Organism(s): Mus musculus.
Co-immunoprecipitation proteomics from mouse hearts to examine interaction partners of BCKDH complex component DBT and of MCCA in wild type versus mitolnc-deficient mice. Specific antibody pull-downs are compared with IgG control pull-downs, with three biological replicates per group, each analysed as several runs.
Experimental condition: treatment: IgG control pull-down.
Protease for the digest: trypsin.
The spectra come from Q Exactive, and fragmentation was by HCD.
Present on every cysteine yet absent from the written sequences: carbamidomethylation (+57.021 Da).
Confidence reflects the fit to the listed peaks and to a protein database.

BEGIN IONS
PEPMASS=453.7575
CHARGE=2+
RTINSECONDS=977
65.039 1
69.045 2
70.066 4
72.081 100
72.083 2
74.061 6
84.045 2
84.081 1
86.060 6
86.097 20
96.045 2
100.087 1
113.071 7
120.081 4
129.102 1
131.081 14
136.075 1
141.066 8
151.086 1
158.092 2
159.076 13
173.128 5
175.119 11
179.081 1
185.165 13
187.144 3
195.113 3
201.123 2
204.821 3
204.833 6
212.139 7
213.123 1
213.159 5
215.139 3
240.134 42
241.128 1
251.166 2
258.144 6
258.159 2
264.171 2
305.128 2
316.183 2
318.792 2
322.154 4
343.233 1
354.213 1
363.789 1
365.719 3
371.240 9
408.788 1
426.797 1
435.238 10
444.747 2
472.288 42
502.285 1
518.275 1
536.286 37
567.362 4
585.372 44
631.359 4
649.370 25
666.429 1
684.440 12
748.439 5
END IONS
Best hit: GTVLTLM[Oxidation]R
P(correct): 99%
Modifications: oxidation on M7 | Formula: C38H71N11O12S | Calculated monoisotopic mass: 905.5004 Da | Precursor error: +0.0 ppm | Explained intensity: 85% | From protein: Mitochondrial carnitine/acylcarnitine carrier protein (Slc25a20, Q9Z2Z6) | Residues: 171-178 | Species: Mus musculus | Order not fixed by the main ion series: G1-T2
Matched peaks: 175.119 y1 +R; 322.154 y2 +M[Oxidation]; 435.238 y3 +L; 536.286 y4 +T; 649.370 y5 +L; 748.439 y6 +V; 159.076 b2 +GT; 258.144 b3 +V; 158.092 y1-NH3; 305.128 y2-NH3; 371.240 y3-CH4SO; 472.288 y4-CH4SO; 518.275 y4-H2O; 585.372 y5-CH4SO; 631.359 y5-H2O; 316.183 y5-H2O^2; 684.440 y6-CH4SO; 365.719 y6-H2O^2; 141.066 b2-H2O; 240.134 b3-H2O; 131.081 a2; 444.747 prec-H2O^2; 173.128 TV-CO internal; 185.165 VL-CO internal; 187.144 LT-CO internal; 201.123 TV internal; 213.159 VL internal; 215.139 LT internal; 72.081 imm V; 74.061 imm T; 86.097 imm L/I